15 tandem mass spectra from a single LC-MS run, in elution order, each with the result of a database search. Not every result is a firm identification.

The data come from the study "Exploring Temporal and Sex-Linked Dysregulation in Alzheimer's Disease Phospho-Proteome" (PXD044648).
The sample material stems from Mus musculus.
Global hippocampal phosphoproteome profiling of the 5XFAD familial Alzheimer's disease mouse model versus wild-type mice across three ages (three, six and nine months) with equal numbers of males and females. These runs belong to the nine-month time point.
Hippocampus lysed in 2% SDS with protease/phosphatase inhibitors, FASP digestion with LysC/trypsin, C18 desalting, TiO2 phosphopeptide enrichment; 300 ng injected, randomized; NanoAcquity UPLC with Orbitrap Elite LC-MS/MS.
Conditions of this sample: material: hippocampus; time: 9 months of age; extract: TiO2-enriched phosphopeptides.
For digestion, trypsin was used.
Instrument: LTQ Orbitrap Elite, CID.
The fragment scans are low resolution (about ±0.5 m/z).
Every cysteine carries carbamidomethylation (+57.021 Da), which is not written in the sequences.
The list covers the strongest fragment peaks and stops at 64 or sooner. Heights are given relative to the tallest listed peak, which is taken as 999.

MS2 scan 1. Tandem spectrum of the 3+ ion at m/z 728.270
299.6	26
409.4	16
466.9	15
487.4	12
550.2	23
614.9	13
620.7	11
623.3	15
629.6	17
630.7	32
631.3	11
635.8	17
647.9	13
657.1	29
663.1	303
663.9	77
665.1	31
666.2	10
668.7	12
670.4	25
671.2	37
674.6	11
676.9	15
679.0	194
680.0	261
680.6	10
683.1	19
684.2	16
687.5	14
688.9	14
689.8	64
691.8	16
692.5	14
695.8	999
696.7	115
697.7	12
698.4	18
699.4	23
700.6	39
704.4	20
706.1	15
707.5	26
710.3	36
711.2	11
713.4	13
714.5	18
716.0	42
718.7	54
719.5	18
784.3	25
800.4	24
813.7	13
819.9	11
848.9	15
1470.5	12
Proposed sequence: SGRQES[Phospho]DEDS[Phospho]DSDQPSRK [45%]; alternatively S[Phospho]GRQESDEDS[Phospho]DSDQPSRK [35%]; alternatively something else [20%]
Too few site-determining ions to place the modification firmly.
Peak annotations (top candidate):
- y9^2, 550.2
- y11-H2O^2, 663.1
- b17^3, 680.0
- precursor-H3PO4^3, 695.8
- y17^3, 699.4
- b13-H3PO4, 1470.5

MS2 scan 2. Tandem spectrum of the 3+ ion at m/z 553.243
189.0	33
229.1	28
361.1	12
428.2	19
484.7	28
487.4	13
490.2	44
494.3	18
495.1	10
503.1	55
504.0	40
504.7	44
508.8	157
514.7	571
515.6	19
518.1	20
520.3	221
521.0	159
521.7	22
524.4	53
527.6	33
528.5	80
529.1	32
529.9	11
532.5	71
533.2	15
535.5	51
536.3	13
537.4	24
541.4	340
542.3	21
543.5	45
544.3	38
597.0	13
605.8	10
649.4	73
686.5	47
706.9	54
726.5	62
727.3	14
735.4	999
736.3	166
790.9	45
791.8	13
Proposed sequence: STGDSQNLGSS[Phospho]SPGRK [35%]; alternatively STGDSQNLGS[Phospho]SSPGRK [35%]; alternatively STGDSQNLGSSS[Phospho]PGRK [30%]
Too few site-determining ions to place the modification firmly.
Peak annotations (top candidate):
- b2, 189.0
- b11-H3PO4^2, 508.8
- precursor-H3PO4^3, 521.0
- y10^2, 541.4
- y12^2, 649.4
- y14-H3PO4^2, 686.5
- y13^2, 706.9
- y14^2, 735.4

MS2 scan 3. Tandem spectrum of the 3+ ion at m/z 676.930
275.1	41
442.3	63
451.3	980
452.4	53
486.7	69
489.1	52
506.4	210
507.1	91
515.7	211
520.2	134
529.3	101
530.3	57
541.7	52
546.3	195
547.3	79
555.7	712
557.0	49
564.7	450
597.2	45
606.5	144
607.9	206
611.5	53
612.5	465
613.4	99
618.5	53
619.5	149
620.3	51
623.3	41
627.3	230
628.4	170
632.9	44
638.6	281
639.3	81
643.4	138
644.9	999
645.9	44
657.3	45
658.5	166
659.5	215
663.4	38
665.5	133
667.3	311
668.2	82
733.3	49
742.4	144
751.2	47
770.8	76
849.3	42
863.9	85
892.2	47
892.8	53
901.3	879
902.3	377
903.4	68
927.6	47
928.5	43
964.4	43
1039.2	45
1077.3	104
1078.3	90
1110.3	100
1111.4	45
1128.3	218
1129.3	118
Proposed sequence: RES[Phospho]DESGESAPEEGGEGAR [80%]; alternatively RESDES[Phospho]GESAPEEGGEGAR [20%]
Too few site-determining ions to place the modification firmly.
Peak annotations (top candidate):
- y9^2, 451.3
- y10^2, 486.7
- y5, 489.1
- b10-H3PO4^2, 515.7
- b9-H2O^2, 520.2
- b9^2, 529.3
- y6, 546.3
- y6 isotope, 547.3
- b10-H2O^2, 555.7
- b10^2, 564.7
- y13^2, 623.3
- y7-H2O, 657.3
- b13^2, 742.4
- b14^2, 770.8
- b16^2, 863.9
- b17^2, 892.2
- y9, 901.3
- y9 isotope, 902.3
- b10-H2O, 1110.3
- b10-H2O isotope, 1111.4
- b10, 1128.3
- b10 isotope, 1129.3

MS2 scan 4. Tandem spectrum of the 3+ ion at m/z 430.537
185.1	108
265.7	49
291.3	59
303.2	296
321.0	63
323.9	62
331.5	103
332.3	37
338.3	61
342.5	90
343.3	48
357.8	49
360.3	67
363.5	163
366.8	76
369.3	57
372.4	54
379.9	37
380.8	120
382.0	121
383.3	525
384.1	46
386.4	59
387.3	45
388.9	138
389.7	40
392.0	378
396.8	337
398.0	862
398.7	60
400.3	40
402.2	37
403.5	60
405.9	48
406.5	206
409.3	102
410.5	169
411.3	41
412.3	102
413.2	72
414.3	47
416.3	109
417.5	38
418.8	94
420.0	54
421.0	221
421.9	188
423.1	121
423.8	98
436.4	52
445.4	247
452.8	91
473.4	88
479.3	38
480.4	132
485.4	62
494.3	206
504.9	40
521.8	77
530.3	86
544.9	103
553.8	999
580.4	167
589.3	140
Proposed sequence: TVHTS[Phospho]PGGGLGAR [80%]; alternatively TVHT[Phospho]SPGGGLGAR [15%]
Too few site-determining ions to place the modification firmly.
Peak annotations (top candidate):
- y3, 303.2
- b3, 338.3
- b8-H3PO4^2, 360.3
- b7^2, 380.8
- b9-H3PO4^2, 388.9
- y12^3, 396.8
- precursor-H3PO4^3, 398.0
- b8^2, 409.3
- y4, 416.3
- b10-H3PO4^2, 445.4
- y5, 473.4
- b10^2, 494.3
- y6, 530.3

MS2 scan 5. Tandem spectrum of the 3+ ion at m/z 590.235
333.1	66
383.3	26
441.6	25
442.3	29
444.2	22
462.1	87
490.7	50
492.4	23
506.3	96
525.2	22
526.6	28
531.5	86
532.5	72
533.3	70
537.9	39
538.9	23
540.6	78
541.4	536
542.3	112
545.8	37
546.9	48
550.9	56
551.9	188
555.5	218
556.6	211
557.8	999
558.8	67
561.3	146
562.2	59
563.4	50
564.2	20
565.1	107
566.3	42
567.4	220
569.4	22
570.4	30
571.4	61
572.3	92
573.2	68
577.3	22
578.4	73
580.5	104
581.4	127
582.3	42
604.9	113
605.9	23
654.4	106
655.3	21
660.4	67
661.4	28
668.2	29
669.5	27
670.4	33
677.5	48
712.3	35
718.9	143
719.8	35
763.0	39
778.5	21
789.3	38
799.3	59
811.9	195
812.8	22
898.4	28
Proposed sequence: DHSSQS[Phospho]EEEVVEGEK [55%]; alternatively DHS[Phospho]SQSEEEVVEGEK [20%]; alternatively DHSS[Phospho]QSEEEVVEGEK [20%]
Too few site-determining ions to place the modification firmly.
Peak annotations (top candidate):
- y3, 333.1
- y4, 462.1
- b9-H3PO4^2, 506.3
- y14^3, 551.9
- precursor-H3PO4^3, 557.8
- y5, 561.3
- y5 isotope, 562.2
- b10^2, 604.9
- b11^2, 654.4
- y6, 660.4
- y6 isotope, 661.4
- b12^2, 718.9
- b14-H3PO4^2, 763.0
- y7, 789.3
- b14^2, 811.9

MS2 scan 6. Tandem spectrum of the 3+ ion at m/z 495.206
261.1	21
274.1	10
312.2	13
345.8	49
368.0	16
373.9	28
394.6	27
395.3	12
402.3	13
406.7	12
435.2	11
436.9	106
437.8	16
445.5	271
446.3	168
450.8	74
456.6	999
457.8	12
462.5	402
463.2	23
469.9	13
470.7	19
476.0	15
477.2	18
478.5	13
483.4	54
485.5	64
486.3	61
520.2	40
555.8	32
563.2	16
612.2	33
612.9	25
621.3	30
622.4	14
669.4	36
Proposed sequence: HMQMSS[Phospho]QEALNK [55%]; alternatively HMQMS[Phospho]SQEALNK [40%]
Too few site-determining ions to place the modification firmly.
Peak annotations (top candidate):
- y2, 261.1
- y4, 445.5
- precursor-H3PO4^3, 462.5
- b8^2, 520.2
- b9^2, 555.8
- b10^2, 612.2
- b11^2, 669.4

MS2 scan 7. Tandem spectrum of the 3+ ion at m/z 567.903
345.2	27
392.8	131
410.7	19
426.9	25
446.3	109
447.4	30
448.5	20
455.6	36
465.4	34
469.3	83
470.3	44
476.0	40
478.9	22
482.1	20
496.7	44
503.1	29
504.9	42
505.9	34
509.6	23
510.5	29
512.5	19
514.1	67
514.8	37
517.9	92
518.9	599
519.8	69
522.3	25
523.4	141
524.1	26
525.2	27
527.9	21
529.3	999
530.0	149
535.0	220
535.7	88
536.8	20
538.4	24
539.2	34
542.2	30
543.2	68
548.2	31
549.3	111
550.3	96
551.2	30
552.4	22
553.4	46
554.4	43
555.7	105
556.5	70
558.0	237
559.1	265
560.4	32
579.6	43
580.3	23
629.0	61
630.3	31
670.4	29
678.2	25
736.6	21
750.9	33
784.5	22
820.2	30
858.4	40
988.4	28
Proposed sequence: GSHS[Phospho]QSSS[Phospho]PGALTLGR [35%]; alternatively GSHSQS[Phospho]SS[Phospho]PGALTLGR [30%]; alternatively GS[Phospho]HSQSSS[Phospho]PGALTLGR [15%]; alternatively GSHSQSS[Phospho]S[Phospho]PGALTLGR [10%]
Too few site-determining ions to place the modification firmly.
Peak annotations (top candidate):
- y3, 345.2
- y8^2, 392.8
- b8-H3PO4^2, 410.7
- y4, 446.3
- y4 isotope, 447.4
- b11-H3PO4^2, 523.4
- precursor-H3PO4^3, 535.7
- y15^3 or a5, 549.3
- b5-H2O or y5, 559.1
- y8, 784.5
- b8-H3PO4, 820.2

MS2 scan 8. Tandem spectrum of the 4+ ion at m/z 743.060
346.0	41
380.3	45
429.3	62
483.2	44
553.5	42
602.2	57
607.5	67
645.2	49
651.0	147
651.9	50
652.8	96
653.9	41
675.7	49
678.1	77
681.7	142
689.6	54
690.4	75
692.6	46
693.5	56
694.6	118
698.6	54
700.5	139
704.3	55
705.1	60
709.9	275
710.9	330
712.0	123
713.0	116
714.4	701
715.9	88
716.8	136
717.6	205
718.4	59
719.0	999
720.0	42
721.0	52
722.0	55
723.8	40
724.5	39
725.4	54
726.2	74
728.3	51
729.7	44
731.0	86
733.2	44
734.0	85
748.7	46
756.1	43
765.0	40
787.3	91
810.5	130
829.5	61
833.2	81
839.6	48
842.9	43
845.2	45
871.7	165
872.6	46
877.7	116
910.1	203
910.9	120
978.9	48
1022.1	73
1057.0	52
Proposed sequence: LQDS[Phospho]SDPDTGSEEEVSSRLS[Phospho]PPHSPR [45%]; alternatively LQDSS[Phospho]DPDTGSEEEVSSRLS[Phospho]PPHSPR [35%]; alternatively something else [20%]
Too few site-determining ions to place the modification firmly.
Peak annotations (top candidate):
- y7-H3PO4^2, 380.3
- y11^2, 651.0
- y6, 690.4
- y12^2, 700.5
- y13-H3PO4^2, 715.9
- precursor-H3PO4^4, 719.0
- b7-H3PO4, 725.4
- b6, 726.2
- y13^2, 765.0
- y21^3, 787.3
- y14^2, 829.5
- b19^2, 1057.0

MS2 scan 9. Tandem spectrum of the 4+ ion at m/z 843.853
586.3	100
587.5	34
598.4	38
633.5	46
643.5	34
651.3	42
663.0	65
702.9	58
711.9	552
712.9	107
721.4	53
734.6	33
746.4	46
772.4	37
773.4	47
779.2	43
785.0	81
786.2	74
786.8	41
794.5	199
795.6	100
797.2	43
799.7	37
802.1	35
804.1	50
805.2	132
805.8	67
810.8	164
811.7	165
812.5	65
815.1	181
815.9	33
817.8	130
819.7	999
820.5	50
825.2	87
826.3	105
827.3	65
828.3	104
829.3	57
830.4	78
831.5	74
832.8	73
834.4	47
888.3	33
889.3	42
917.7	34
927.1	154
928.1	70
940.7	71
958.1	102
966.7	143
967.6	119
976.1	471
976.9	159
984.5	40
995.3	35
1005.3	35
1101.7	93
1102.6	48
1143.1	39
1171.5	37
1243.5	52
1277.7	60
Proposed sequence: SSTEARPGTSTAGT[Phospho]PDGPEAPPGPDAS[Phospho]PDASFGK [40%]; alternatively SSTEARPGTS[Phospho]TAGTPDGPEAPPGPDAS[Phospho]PDASFGK [15%]; alternatively SSTEARPGTST[Phospho]AGTPDGPEAPPGPDAS[Phospho]PDASFGK [10%]; alternatively SSTEARPGT[Phospho]STAGTPDGPEAPPGPDAS[Phospho]PDASFGK [5%]; alternatively something else [30%]
Too few site-determining ions to place the modification firmly.
Peak annotations (top candidate):
- y11^2, 586.3
- y14^2, 711.9
- y7, 721.4
- y17-H3PO4^2 or y16^2, 811.7
- precursor-H3PO4^4, 819.7
- y8, 888.3
- b20-H3PO4^2, 927.1
- y29^3 or b20-H2O^2, 966.7
- b20^2, 976.1
- b23^2, 1101.7
- y11, 1171.5
- b27-H3PO4^2, 1277.7

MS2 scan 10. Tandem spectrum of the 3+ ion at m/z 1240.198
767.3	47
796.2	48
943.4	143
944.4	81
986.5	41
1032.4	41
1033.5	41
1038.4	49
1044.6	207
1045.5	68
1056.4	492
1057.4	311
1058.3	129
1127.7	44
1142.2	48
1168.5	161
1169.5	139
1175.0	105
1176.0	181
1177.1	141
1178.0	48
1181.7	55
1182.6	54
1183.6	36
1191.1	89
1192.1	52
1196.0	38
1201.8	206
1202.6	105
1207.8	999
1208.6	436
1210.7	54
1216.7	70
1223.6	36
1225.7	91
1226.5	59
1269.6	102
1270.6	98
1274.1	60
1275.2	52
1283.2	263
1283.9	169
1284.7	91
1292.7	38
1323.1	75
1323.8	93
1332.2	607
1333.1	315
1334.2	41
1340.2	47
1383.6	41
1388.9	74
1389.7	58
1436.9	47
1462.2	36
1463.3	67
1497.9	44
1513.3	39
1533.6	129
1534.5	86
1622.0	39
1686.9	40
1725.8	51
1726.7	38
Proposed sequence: LHESEEAFIPDDSSQYRT[Phospho]PS[Phospho]PGEQQQVQEVK [40%]; alternatively LHESEEAFIPDDS[Phospho]SQYRTPS[Phospho]PGEQQQVQEVK [20%]; alternatively LHESEEAFIPDDSS[Phospho]QYRTPS[Phospho]PGEQQQVQEVK [15%]; alternatively LHESEEAFIPDDSSQY[Phospho]RTPS[Phospho]PGEQQQVQEVK [10%]; alternatively something else [15%]
Too few site-determining ions to place the modification firmly.
Peak annotations (top candidate):
- y13^2, 767.3
- b7, 796.2
- b8, 943.4
- b8 isotope, 944.4
- y8, 986.5
- y17-H3PO4^2, 1032.4
- b9-H2O, 1038.4
- b18-H3PO4^2, 1044.6
- b9, 1056.4
- b9 isotope, 1057.4
- b19^2, 1142.2
- y19^2, 1168.5
- precursor-H3PO4^3, 1207.8
- b20^2, 1225.7
- y11, 1269.6
- y11 isotope, 1270.6
- b21^2, 1274.1
- y21^2, 1283.9
- y22^2, 1332.2
- b12, 1383.6
- y24^2, 1462.2
- y26-H3PO4^2, 1513.3
- y13, 1533.6
- y13 isotope, 1534.5

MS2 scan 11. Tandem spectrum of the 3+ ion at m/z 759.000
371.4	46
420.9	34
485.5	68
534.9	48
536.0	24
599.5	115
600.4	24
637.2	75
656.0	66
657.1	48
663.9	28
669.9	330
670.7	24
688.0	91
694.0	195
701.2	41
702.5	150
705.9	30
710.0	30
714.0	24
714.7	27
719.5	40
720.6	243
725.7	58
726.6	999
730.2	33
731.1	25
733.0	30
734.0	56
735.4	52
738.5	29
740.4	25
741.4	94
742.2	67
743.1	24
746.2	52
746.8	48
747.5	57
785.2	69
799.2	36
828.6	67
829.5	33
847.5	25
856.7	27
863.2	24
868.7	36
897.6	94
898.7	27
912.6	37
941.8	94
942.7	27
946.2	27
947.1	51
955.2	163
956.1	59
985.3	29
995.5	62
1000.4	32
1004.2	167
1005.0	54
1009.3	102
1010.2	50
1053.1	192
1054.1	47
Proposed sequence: AVDS[Phospho]S[Phospho]SEEIEVEVPVVDRR [55%]; alternatively AVDS[Phospho]SS[Phospho]EEIEVEVPVVDRR [35%]; alternatively AVDSS[Phospho]S[Phospho]EEIEVEVPVVDRR [10%]
Too few site-determining ions to place the modification firmly.
Peak annotations (top candidate):
- y10^2, 599.5
- y17^3, 702.5
- y12^2, 720.6
- precursor-H3PO4^3, 726.6
- y6, 741.4
- y16^2, 995.5
- y17-H3PO4^2, 1004.2
- y17^2, 1053.1

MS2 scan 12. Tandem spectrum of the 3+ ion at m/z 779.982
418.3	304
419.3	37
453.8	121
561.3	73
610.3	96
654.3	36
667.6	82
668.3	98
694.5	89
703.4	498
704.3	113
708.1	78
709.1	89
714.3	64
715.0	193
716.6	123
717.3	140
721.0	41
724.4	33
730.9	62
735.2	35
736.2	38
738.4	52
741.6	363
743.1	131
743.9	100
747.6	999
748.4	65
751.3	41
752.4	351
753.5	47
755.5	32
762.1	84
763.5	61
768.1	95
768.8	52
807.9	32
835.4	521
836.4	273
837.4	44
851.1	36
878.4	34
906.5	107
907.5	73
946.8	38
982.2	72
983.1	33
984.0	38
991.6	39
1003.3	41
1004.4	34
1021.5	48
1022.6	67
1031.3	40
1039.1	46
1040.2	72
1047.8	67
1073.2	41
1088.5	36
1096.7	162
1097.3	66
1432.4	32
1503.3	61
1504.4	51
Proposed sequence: HYTVGS[Phospho]YDS[Phospho]FDAPSDYIIK [40%]; alternatively HYT[Phospho]VGSYDS[Phospho]FDAPSDYIIK [25%]; alternatively HY[Phospho]TVGSYDS[Phospho]FDAPSDYIIK [10%]; alternatively HYTVGSY[Phospho]DS[Phospho]FDAPSDYIIK [5%]; alternatively something else [20%]
Too few site-determining ions to place the modification firmly.
Peak annotations (top candidate):
- y7^2, 418.3
- b10-H3PO4^2, 610.3
- b11-H3PO4^2, 667.6
- y11^2, 668.3
- b12-H3PO4^2, 703.4
- y6, 738.4
- precursor-H3PO4^3, 747.6
- b12^2, 752.4
- y7, 835.4
- y7 isotope, 836.4
- y8, 906.5
- y8 isotope, 907.5
- b8, 1003.3
- y9, 1021.5
- b18-H3PO4^2, 1047.8
- b18^2, 1096.7
- b11, 1432.4
- b12, 1503.3
- b12 isotope, 1504.4

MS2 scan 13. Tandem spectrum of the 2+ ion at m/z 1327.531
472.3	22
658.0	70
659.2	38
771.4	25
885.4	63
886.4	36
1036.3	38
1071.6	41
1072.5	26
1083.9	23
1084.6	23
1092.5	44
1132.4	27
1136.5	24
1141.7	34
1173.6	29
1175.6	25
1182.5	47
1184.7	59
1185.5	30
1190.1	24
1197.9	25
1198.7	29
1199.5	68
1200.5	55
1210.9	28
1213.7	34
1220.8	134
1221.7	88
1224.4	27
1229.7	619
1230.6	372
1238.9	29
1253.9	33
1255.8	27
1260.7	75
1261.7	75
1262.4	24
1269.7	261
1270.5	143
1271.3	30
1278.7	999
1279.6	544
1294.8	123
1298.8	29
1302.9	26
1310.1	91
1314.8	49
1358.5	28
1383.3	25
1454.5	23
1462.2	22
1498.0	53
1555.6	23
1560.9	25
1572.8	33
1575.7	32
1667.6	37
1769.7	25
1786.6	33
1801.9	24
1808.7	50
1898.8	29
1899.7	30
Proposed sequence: TSALLFS[Phospho]S[Phospho]DEEDQWNIADSHTK [95%]
Backbone bonds with an ion: 7 of 21
Peak annotations:
- y4, 472.3
- y7, 771.4
- y8, 885.4
- y8 isotope, 886.4
- y9, 1071.6
- y9 isotope, 1072.5
- y18-H3PO4^2, 1092.5
- y18^2, 1141.7
- y10-NH3, 1182.5
- y20-H3PO4^2, 1184.7
- y10, 1199.5
- y10 isotope, 1200.5
- precursor-H3PO4^2, 1278.7
- y13, 1572.8
- b14, 1769.7
- b16-H3PO4, 1898.8
- b16-H3PO4 isotope, 1899.7

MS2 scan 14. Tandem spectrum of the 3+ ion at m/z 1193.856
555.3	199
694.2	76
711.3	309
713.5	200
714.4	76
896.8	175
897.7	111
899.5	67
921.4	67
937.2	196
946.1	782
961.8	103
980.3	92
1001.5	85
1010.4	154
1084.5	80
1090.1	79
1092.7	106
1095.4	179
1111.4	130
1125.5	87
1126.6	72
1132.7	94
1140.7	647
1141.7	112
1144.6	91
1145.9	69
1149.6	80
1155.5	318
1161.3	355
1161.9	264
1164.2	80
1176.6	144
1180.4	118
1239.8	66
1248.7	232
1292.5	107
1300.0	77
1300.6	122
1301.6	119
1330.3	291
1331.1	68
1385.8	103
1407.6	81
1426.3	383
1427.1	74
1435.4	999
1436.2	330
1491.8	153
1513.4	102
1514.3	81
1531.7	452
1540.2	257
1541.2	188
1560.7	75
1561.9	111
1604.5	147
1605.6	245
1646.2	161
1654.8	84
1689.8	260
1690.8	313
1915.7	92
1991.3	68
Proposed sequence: ETAAQPLPLYDTPYEPEDEGAS[Phospho]PEGEGTPWPR [99%]
Backbone bonds with an ion: 17 of 31
Peak annotations:
- y4, 555.3
- b7-NH3, 694.2
- b7, 711.3
- y6, 713.5
- y6 isotope, 714.4
- y17-H3PO4^2, 896.8
- y8, 899.5
- b9, 921.4
- y17^2, 946.1
- y18-H2O^2, 1001.5
- y18^2 or y9-H2O, 1010.4
- b10, 1084.5
- y10, 1125.5
- y10 isotope, 1126.6
- y20^2, 1140.7
- b21^2, 1144.6
- precursor-H3PO4^3, 1161.3
- y22-H2O^2, 1239.8
- y22^2, 1248.7
- y11, 1292.5
- b12, 1300.6
- b12 isotope, 1301.6
- y23^2, 1330.3
- y25-H2O^2, 1426.3
- y25^2, 1435.4
- y26^2, 1491.8
- b28^2, 1513.4
- y27^2, 1540.2
- b14, 1560.7
- b29^2, 1561.9
- y28^2, 1604.5
- b30-H3PO4^2, 1605.6
- b30^2, 1654.8
- b15, 1689.8
- b15 isotope, 1690.8
- b17, 1915.7

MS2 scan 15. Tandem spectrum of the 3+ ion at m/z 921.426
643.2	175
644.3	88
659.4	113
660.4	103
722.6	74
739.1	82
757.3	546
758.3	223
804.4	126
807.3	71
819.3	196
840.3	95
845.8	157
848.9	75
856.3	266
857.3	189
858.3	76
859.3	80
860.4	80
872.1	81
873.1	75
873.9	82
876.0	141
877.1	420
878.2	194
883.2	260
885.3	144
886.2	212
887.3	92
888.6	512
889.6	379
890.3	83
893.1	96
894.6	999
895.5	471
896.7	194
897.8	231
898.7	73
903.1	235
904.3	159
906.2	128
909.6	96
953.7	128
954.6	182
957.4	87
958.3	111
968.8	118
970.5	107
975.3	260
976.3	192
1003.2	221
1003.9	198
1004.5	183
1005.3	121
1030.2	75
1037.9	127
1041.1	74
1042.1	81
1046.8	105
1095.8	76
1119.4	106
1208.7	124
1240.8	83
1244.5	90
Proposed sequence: S[Phospho]SGTASSVAFT[Phospho]PLQGLEIVNPQAAEK [20%]; alternatively SS[Phospho]GTASSVAFT[Phospho]PLQGLEIVNPQAAEK [10%]; alternatively SSGTAS[Phospho]SVAFT[Phospho]PLQGLEIVNPQAAEK [10%]; alternatively SSGT[Phospho]ASSVAFT[Phospho]PLQGLEIVNPQAAEK [5%]; alternatively something else [55%]
Too few site-determining ions to place the modification firmly.
Peak annotations (top candidate):
- y6, 643.2
- y6 isotope, 644.3
- y7, 757.3
- y7 isotope, 758.3
- y15^2, 804.4
- b17-H3PO4^2, 848.9
- y8, 856.3
- y8 isotope, 857.3
- precursor-H3PO4^3, 888.6
- y16^2, 894.6
- b19-H3PO4^2 or y18-H3PO4^2, 954.6
- b10, 975.3
- b10 isotope, 976.3
- b23^2, 1208.7